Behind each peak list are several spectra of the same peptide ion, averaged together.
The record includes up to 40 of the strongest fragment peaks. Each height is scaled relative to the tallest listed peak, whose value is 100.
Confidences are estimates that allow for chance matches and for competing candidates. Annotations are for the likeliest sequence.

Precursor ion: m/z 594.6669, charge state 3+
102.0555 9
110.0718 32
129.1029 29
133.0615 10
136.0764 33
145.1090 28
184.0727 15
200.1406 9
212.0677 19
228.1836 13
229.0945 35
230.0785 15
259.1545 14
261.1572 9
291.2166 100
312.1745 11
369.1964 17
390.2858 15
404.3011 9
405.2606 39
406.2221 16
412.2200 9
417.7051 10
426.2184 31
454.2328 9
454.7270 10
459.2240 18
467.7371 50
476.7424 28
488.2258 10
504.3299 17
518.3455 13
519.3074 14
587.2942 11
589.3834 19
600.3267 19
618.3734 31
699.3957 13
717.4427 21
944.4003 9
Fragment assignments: 291.22: y1 +K(+144.10) | 390.29: y2 +V | 504.33: y3 +N | 618.37: y4 +N | 717.44: y5 +V | 312.17: b4^2+ | 369.20: b5^2+ +N | 426.22: b6^2+ +N | 476.74: b7^2+ +T | 417.71: b6-17^2+ | 467.74: b7-18^2+ | 229.09: int. NN | 110.07: imm(H) | 145.11: intact tag
Best match: (+144.10)-INHNNNTLVNNVK(+144.10)
Match confidence: 0.99
Close rivals: n/a
Mods: an iTRAQ 4-plex tag on the N-terminus and an iTRAQ 4-plex tag on K13 | Backbone bonds with an ion: 9 of 12 | Residues whose order the peaks leave open: I1-N4

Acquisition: The sample was obtained from Plasmodium falciparum. Fragmented by HCD.